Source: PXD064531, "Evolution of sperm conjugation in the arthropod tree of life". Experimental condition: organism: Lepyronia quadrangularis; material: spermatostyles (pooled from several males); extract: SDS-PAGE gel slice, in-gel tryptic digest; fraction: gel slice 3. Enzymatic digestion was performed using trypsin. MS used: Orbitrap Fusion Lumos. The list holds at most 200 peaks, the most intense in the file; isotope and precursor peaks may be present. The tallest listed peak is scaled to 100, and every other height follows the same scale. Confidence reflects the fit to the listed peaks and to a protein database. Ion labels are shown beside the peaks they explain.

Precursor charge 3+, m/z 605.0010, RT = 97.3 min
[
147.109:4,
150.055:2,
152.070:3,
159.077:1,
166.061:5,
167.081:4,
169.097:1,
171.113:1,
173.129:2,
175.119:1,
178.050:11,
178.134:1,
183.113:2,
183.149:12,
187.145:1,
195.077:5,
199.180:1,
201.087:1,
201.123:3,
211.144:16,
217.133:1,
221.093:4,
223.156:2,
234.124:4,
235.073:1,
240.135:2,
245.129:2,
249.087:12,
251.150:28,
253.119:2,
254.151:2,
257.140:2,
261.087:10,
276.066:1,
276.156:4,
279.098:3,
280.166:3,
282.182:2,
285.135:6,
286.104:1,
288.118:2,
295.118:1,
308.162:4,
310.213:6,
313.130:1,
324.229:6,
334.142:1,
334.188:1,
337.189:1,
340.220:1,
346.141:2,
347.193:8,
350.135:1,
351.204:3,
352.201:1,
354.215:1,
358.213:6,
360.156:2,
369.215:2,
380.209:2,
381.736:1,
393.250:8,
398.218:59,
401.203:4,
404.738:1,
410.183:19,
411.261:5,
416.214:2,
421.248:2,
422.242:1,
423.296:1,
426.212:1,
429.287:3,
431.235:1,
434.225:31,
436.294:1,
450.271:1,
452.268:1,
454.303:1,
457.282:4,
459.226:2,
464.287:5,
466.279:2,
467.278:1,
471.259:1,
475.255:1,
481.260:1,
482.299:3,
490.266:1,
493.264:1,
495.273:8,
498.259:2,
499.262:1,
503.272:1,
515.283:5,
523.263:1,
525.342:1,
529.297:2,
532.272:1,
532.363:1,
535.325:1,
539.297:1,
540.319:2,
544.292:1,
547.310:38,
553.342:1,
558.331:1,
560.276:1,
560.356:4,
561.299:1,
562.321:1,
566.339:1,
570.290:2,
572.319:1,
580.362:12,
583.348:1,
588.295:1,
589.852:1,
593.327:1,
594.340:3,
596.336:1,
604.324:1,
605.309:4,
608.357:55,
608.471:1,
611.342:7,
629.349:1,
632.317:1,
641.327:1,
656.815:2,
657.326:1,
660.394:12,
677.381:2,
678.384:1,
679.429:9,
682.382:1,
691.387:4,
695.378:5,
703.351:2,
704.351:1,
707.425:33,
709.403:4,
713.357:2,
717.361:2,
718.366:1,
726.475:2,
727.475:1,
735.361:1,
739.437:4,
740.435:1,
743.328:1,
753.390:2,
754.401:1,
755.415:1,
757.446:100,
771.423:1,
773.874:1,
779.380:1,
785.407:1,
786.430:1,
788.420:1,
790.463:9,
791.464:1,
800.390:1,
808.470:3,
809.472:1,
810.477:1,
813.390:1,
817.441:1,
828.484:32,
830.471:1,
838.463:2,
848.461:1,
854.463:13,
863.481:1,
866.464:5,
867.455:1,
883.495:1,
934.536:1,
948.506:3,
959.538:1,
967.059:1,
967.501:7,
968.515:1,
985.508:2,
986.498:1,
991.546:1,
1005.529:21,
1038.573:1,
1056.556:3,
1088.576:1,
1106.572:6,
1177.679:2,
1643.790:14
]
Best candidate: unidentified